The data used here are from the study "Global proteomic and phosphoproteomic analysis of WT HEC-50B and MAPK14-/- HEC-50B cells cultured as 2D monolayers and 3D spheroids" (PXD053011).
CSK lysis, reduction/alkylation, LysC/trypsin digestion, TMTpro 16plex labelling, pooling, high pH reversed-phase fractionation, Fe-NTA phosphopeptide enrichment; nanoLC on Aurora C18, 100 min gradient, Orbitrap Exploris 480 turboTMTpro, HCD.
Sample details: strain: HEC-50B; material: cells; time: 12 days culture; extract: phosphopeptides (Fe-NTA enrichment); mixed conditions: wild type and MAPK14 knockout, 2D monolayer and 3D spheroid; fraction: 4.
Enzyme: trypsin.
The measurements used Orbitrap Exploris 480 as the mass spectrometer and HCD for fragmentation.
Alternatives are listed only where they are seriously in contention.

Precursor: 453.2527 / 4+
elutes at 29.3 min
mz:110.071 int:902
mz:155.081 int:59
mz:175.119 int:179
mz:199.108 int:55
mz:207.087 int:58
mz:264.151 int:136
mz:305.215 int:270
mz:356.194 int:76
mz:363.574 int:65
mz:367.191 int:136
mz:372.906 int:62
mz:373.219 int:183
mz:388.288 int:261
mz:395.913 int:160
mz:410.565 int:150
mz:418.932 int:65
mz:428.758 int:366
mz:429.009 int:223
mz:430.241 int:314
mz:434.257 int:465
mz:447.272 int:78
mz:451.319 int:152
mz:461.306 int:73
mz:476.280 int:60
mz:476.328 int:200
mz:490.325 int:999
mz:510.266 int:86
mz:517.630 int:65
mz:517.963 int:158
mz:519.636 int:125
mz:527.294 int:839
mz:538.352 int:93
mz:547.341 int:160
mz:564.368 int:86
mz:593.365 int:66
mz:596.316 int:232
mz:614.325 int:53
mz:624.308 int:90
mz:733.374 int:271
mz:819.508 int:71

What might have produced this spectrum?
(+304.21)-EIK(+304.21)HS(+79.97)PGPTR
Certainty: confident, 99%

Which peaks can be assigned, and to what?
175.119 [y1+], 373.219 [y3+], 430.241 [y4+], 527.294 [y5+], 264.151 [y5++], 434.257 [b1+], 547.341 [b2+], 490.325 [b3++], 372.906 [b4+++], 356.194 [y3-NH3+], 510.266 [y5-NH3+], 596.316 [y6-H3PO4+], 733.374 [y7-H3PO4+], 367.191 [y7-H3PO4++], 593.365 [b5-H3PO4++], 428.758 [precursor-H3PO4++++], 155.081 [internal-PG], 199.108 [internal-PT], 110.071 [immonium H], 305.215 [whole tag], 429.009 [precursor-H3PO4++++ M+1]

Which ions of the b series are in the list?
b1, b2, b3 and b4.

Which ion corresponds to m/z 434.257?
m/z 434.257 is due to b1+, that is, the first residue (E), charge 1+.

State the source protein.
Optineurin (OPTN, Q96CV9), residues 194 to 203.